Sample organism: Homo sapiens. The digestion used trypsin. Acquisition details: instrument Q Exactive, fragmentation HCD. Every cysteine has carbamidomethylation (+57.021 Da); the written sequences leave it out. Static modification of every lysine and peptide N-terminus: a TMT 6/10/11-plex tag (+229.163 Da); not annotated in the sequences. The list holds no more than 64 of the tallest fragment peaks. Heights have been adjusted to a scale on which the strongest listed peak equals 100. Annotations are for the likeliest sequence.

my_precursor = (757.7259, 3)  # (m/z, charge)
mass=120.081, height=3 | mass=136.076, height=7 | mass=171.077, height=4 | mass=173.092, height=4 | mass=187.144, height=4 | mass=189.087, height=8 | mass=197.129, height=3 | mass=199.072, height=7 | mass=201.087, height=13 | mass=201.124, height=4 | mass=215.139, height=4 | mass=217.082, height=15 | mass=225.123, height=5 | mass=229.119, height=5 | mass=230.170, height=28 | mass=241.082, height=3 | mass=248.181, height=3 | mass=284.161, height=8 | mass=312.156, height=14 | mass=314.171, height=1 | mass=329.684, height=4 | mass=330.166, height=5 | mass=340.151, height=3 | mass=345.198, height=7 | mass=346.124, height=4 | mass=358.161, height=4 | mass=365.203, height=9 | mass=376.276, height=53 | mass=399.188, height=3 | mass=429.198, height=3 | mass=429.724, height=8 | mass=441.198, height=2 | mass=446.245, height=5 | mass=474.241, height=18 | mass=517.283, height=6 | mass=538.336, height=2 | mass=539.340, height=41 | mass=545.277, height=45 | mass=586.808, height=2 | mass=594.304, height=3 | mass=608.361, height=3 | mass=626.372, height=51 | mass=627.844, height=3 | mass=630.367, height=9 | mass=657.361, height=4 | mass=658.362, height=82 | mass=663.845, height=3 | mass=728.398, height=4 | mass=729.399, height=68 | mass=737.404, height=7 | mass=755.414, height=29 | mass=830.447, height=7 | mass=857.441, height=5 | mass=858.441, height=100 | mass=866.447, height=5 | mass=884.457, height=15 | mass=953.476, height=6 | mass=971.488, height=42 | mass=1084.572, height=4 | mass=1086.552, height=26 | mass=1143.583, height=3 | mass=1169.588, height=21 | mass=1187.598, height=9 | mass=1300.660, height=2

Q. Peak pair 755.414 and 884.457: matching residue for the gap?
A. The match is glutamate (E): gap 129.043, residue mass 129.043.

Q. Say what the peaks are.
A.
y1 +K	376.276
y2 +Y	539.340
y3 +S	626.372
y4 +E	755.414
y5 +E	884.457
y6 +S	971.488
y7 +L	1084.572
b1 +D	345.198
b2 +E	474.241
b3 +A	545.277
b4 +I	658.362
b5 +A	729.399
b6 +E	858.441
b8 +LD	1086.552
b9 +T	1187.598
y3-H2O	608.361
y4-H2O	737.404
y5-H2O	866.447
y6-H2O	953.476
b9-H2O	1169.588
a2	446.245
a3	517.283
a4	630.367
a6	830.447
int EA-CO	173.092
int TL-CO	187.144
int DT-CO	189.087
int TL-H2O	197.129
int DT-H2O	199.072
int EA	201.087
int LS	201.124
int TL	215.139
int DT	217.082
int LD	229.119
int LDT-H2O	312.156
int EAI	314.171
int LDT	330.166
int ELD-H2O	340.151
int SEE	346.124
int ELD	358.161
int AELD	429.198
imm. Y	136.076
whole tag	230.170

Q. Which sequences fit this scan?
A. DEAIAELDTLSEESYK
Posterior probability: 99%

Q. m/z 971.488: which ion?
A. The m/z 971.488 peak is y6, meaning the last 6 residues (SEESYK), charge 1+.

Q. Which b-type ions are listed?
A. b1, b2, b3, b4, b5, b6, b8 and b9.

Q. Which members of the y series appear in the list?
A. y1, y2, y3, y4, y5, y6 and y7.